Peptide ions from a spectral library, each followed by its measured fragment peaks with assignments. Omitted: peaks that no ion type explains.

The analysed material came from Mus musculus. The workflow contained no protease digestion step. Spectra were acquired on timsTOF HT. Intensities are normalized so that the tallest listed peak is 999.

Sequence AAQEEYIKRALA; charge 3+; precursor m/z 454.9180
387.151 72 int QEE
430.277 300 y4
469.326 230 int IKRA
473.277 125 y8-H2O++
537.801 268 y9-H2O++
546.813 114 y9++
558.373 548 y5
601.832 420 y10-H2O++
602.326 999 y10-NH3++
610.835 285 y10++
628.839 254 b11-NH3++
646.355 220 y11++
671.457 449 y6
834.523 314 y7
963.567 97 y8
Confidence: 99%

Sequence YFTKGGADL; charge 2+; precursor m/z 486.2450
283.145 247 a2
414.203 306 y5-H2O
560.303 270 y6
661.357 999 y7
808.424 241 y8
840.388 341 b8
Confidence: 99%

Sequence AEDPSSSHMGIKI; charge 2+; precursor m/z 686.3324
260.196 55 y2
316.114 251 b3
430.304 91 y4
480.259 55 y9++
519.771 80 y10-H2O++
528.782 999 y10++
561.345 74 y5
577.790 34 y11-NH3++
586.293 479 y11++
620.789 47 b12++
650.816 84 y12++
677.324 64 precursor-H2O++
785.440 106 y7
811.316 42 b8
872.468 73 y8
959.498 141 y9
1056.549 262 y10
1112.463 52 b11
1171.568 54 y11
Confidence: 99%